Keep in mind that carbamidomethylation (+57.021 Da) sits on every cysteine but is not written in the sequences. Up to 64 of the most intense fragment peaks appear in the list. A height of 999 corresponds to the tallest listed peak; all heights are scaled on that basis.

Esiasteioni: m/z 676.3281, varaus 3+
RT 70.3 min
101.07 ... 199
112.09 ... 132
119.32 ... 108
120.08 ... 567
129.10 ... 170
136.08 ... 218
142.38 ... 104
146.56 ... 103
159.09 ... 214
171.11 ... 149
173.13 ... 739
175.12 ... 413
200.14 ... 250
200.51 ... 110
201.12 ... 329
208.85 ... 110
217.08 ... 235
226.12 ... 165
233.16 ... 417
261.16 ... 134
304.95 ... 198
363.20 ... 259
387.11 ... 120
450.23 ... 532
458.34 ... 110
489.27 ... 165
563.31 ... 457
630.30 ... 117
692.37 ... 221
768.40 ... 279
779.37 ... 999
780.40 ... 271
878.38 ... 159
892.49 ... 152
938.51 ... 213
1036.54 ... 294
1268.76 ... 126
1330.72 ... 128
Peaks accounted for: y1+ = 175.12, y3+ = 363.20, y4+ = 450.23, y5+ = 563.31, y6+ = 692.37, y7+ = 779.37, y8+ = 892.49, y10+ = 1036.54, b2+ = 261.16, b7+ = 878.38, a2+ = 233.16, int(LG) = 171.11, int(SI-CO) = 173.13, int(SI) = 201.12, int(SE) = 217.08, imm R-NH3 = 112.09, imm F = 120.08, imm W = 159.09
Suggested sequence: LFDDWSNLGSISELSTSR
Confidence: secure, 99%
Mods: none
Molecular formula: C88H135N23O32
Calculated monoisotopic mass: 2025.9643 Da
Mass error: -0.9 ppm
Matched intensity: 66%
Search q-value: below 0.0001
From protein: Putative phthiocerol dimycocerosate transporter LppX (lppX, P9WK65)
Position in protein: 122-139
Organism: Mycobacterium tuberculosis

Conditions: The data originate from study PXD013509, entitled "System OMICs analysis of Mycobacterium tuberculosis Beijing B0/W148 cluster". The sample derives from Mycobacterium tuberculosis. Sample conditions: material: cells; medium: Middlebrook 7H9 with OADC; extract: whole-cell lysate, in-gel trypsin digest. Digestion was done with trypsin. Acquisition was done on Q Exactive.